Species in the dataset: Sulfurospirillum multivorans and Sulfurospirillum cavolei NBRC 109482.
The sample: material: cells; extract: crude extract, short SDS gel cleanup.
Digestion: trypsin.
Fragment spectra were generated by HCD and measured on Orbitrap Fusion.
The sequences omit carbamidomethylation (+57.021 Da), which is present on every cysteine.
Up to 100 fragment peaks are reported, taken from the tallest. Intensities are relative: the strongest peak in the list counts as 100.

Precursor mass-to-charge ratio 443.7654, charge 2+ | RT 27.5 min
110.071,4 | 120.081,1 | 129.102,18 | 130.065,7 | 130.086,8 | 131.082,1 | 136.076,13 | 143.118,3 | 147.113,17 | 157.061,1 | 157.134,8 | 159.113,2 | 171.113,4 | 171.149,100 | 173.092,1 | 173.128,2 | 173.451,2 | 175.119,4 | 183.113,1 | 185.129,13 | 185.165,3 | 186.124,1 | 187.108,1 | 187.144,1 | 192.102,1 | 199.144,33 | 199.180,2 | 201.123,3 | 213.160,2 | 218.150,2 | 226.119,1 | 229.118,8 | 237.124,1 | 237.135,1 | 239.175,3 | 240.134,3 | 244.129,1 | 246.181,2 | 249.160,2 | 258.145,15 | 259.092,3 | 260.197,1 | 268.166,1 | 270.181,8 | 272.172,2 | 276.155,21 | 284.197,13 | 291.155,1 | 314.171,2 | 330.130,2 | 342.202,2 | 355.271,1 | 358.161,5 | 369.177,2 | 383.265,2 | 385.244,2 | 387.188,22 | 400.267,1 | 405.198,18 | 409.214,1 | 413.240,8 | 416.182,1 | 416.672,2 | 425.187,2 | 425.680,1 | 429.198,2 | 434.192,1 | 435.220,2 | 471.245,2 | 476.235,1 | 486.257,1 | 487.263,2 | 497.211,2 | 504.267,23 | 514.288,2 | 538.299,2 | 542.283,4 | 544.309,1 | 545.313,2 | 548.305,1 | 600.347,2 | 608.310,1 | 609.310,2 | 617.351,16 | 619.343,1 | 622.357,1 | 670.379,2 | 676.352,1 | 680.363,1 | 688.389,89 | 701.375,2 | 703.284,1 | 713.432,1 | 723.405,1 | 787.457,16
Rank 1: VVALVEEK
Confidence: firm
Formula: C40H71N9O13; Share of listed intensity explained: 80%; Bond coverage: 7 of 7; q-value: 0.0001; From protein: Lipooligosaccharide nodulation factor exporter, NolG-like (SMUL_1712, A0AA86ANR0); Protein positions: 803-810; Taxon: Sulfurospirillum multivorans; Precursor neutral mass: 885.516 Da; Order taken from the database: none
Fragment assignments: 129.10 (y1-H2O+) | 130.09 (y1-NH3+) | 143.12 (internal-VA-CO) | 147.11 (y1+) | 157.13 (internal-AL-CO) | 171.11 (internal-VA) | 171.15 (a2+) | 185.13 (internal-AL) | 185.17 (internal-LV-CO) | 199.14 (b2+) | 201.12 (internal-VE-CO) | 213.16 (internal-LV) | 229.12 (internal-VE) | 258.15 (y2-H2O+) | 259.09 (internal-EE) | 270.18 (b3+) | 276.16 (y2+) | 284.20 (internal-VAL) | 342.20 (internal-LVE) | 355.27 (a4+) | 358.16 (internal-VEE) | 383.27 (b4+) | 387.19 (y3-H2O+) | 405.20 (y3+) | 413.24 (internal-ALVE) | 471.25 (internal-LVEE) | 486.26 (y4-H2O+) | 504.27 (y4+) | 617.35 (y5+) | 670.38 (y6-H2O+) | 688.39 (y6+) | 787.46 (y7+)